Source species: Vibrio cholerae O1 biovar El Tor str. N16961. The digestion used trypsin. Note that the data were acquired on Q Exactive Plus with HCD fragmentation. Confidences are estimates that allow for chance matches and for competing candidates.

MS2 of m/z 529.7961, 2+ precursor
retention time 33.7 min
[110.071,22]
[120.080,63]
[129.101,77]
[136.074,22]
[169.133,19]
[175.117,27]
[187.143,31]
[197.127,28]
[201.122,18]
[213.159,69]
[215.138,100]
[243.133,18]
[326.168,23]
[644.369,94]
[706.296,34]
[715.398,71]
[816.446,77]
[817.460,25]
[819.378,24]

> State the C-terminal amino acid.
R (arginine).

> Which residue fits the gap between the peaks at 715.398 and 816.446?
The difference is 101.048, which corresponds to threonine (T), residue mass 101.048.

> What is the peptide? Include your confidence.
ELTALENLR (98%)

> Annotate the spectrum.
{"a2": 215.138, "y5": 644.369, "y7": 816.446, "y6": 715.398, "y1": 175.117, "b3-H2O": 326.168, "b2": 243.133}